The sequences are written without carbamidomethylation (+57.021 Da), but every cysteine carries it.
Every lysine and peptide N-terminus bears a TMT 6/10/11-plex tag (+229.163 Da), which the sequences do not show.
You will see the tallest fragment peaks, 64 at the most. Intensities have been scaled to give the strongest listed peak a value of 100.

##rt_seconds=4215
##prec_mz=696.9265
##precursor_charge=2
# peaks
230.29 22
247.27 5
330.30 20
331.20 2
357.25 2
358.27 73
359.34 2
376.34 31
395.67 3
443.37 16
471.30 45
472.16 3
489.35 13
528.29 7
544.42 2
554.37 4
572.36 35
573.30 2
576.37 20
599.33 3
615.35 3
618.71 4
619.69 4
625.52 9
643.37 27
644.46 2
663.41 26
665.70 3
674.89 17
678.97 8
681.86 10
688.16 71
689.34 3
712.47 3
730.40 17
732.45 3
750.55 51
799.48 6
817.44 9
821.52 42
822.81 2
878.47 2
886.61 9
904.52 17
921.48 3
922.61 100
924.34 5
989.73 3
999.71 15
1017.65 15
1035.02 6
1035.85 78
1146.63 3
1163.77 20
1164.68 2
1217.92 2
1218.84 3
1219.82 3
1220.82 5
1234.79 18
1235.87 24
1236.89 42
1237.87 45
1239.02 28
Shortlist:
#1 QITASSSLK	99%
Modified residues: only the fixed ones; Theoretical neutral mass: 1391.8390 Da; Error: -0.4 ppm; Matched intensity: 71%; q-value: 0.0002; Protein's organism: Paratrimastix pyriformis; Order not fixed by the main ion series: none
Annotated peaks: {"922.61": "y7", "1035.85": "y8", "358.27": "b1", "688.16": "parent-H2O 2+", "750.55": "y5", "471.30": "b2", "821.52": "y6", "572.36": "b3", "376.34": "y1", "643.37": "b4", "663.41": "y4", "576.37": "y3", "330.30": "a1", "730.40": "b5", "904.52": "b7", "443.37": "a2", "999.71": "b8-H2O", "1017.65": "b8 or y8-H2O", "489.35": "y2", "886.61": "b7-H2O", "625.52": "b4-H2O", "817.44": "b6", "799.48": "b6-H2O", "554.37": "b3-H2O", "472.16": "b2 isotope", "732.45": "y5-H2O", "712.47": "b5-H2O", "573.30": "b3 isotope", "544.42": "a3", "644.46": "b4 isotope"}

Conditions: This sample is of Paratrimastix pyriformis origin. Enzyme: trypsin. MS2 spectra: CID, acquired on Orbitrap Fusion. The fragment scans are low resolution (about ±0.5 m/z).